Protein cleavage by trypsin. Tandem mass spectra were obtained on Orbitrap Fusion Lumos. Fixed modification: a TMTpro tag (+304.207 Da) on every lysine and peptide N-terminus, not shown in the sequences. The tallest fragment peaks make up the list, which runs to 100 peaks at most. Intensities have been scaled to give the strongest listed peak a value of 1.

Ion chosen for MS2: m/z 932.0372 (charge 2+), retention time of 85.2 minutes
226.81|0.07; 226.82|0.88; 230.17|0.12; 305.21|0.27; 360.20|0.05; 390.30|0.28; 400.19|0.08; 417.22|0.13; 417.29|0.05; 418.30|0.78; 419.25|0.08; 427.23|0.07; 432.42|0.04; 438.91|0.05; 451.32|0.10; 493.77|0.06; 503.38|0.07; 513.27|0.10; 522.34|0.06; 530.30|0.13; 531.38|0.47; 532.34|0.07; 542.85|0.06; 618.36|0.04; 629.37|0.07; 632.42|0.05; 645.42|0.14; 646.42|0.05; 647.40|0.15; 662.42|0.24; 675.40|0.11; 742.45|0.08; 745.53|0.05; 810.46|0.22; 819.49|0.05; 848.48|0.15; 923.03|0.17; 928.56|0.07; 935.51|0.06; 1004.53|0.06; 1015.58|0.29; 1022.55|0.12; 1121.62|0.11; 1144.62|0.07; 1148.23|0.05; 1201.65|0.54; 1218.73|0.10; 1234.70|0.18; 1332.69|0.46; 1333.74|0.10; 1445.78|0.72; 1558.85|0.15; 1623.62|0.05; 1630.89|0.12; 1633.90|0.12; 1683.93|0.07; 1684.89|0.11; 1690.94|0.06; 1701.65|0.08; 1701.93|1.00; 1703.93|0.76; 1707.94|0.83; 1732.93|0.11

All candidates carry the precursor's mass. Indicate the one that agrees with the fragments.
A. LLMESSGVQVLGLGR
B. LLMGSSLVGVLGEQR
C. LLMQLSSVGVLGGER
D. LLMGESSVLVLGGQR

D: LLMGESSVLVLGGQR.

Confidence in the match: 99%
Marked peaks: y3 = 360.20, y4 = 417.22, y5 = 530.30, y6 = 629.37, y7 = 742.45, y9 = 928.56, y10 = 1015.58, y11 = 1144.62, y12 = 1201.65, y13 = 1332.69, y14 = 1445.78, b1 = 418.30, b2 = 531.38, b3 = 662.42, b5 = 848.48, b6 = 935.51, b7 = 1022.55, b8 = 1121.62, b9 = 1234.70, y4-NH3 = 400.19, y5-NH3 = 513.27, b7-H2O = 1004.53, a1 = 390.30, a2 = 503.38, precursor-H2O²⁺ = 923.03, cleaved tag = 305.21